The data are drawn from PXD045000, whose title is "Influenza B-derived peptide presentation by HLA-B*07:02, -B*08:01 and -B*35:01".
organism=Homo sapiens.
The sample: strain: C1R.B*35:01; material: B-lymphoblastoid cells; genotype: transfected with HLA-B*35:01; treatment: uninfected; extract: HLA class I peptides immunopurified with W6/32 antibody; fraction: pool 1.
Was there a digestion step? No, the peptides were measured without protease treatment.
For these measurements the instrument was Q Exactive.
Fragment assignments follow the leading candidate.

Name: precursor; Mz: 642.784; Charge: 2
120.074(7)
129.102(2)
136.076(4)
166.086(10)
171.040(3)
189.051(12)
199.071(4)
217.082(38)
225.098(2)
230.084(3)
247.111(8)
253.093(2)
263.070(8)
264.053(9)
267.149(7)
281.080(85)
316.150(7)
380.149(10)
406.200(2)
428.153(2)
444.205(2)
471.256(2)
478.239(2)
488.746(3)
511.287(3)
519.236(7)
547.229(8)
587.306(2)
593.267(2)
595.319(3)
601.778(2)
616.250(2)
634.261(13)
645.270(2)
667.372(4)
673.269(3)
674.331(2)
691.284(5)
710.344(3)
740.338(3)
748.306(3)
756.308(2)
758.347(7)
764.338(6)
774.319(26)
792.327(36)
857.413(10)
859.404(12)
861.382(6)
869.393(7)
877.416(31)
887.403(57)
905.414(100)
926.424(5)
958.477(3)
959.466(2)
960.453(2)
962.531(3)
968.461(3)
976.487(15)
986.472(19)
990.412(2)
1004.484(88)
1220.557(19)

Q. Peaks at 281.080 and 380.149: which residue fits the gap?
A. Gap of 99.069 observed, consistent with residue mass 99.068 for valine (V).

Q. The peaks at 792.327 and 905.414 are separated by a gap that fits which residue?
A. Observed 113.087, residue mass 113.084, matched to leucine or isoleucine (L/I).

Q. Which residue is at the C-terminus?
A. Aspartate (D).

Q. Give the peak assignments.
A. [(281.080, "y2 +M[Oxidation]D"), (380.149, "y3 +V"), (990.412, "y9"), (547.229, "b4"), (634.261, "b5 +S"), (691.284, "b6 +G"), (792.327, "b7 +T"), (905.414, "b8 +L"), (1004.484, "b9 +V"), (217.082, "y2-CH4SO"), (263.070, "y2-H2O"), (316.150, "y3-CH4SO"), (587.306, "y6-CH4SO"), (674.331, "y7-CH4SO"), (926.424, "y9-CH4SO"), (616.250, "b5-H2O"), (673.269, "b6-H2O"), (774.319, "b7-H2O"), (887.403, "b8-H2O"), (444.205, "b8-H2O^2"), (986.472, "b9-H2O"), (267.149, "a2"), (519.236, "a4"), (764.338, "a7"), (877.416, "a8"), (976.487, "a9"), (225.098, "internal HS"), (247.111, "internal VM[Oxidation]"), (253.093, "internal DH")]

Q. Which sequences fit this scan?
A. FFDHSGTLVM[Oxidation]D - 99%

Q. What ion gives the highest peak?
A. That peak, m/z 905.414, is b8: the first 8 residues (FFDHSGTL), charge 1+.